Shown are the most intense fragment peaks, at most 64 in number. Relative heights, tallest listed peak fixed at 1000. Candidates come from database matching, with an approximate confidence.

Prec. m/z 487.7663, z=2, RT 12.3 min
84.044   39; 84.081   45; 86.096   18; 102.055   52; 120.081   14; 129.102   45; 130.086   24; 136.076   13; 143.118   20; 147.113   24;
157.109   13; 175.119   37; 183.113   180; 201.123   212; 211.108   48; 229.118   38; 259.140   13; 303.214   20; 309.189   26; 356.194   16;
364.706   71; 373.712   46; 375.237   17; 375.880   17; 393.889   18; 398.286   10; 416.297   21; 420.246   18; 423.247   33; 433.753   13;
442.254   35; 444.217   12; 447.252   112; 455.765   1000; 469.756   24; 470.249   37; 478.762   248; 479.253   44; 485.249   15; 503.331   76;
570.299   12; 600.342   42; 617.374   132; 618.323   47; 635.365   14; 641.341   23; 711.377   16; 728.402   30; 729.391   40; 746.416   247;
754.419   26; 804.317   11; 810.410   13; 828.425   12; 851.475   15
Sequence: EVENSLRK, 0.99
Modified residues: none | Chemical formula: C40H71N13O15 | Precursor error: -1.2 ppm | Matched intensity: 48% | Cleavages seen: 7 of 7 | Measured neutral mass: 973.518 Da
Fragment annotation:
| m/z | ion |
|---|---|
| 84.044 | E-H2O immonium |
| 84.081 | K-NH3 immonium |
| 86.096 | L/I immonium |
| 102.055 | a1 |
| 129.102 | y1-H2O |
| 130.086 | y1-NH3 |
| 147.113 | y1 |
| 201.123 | a2 |
| 211.108 | b2-H2O |
| 229.118 | b2 |
| 303.214 | y2 |
| 309.189 | y5^2 |
| 364.706 | y6-H2O^2 |
| 373.712 | y6^2 |
| 398.286 | y3-H2O |
| 416.297 | y3 |
| 423.247 | y7^2 |
| 478.762 | parent-H2O^2 |
| 479.253 | parent-NH3^2 |
| 503.331 | y4 |
| 600.342 | y5-NH3 |
| 617.374 | y5 |
| 728.402 | y6-H2O |
| 729.391 | y6-NH3 |
| 746.416 | y6 |
| 810.410 | b7-H2O |
| 828.425 | b7 |

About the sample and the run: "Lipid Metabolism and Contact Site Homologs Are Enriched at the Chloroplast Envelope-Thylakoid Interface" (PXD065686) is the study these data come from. In terms of species, the sample is from Lathyrus oleraceus. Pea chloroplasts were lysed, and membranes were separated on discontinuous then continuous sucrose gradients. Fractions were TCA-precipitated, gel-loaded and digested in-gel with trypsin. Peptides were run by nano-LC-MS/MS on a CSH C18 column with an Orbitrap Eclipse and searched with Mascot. Experimental condition: material: chloroplast membrane fraction; extract: sucrose gradient membrane fraction, in-gel tryptic digest. The protein sample was treated with trypsin for digestion. Spectra were acquired on Orbitrap Eclipse.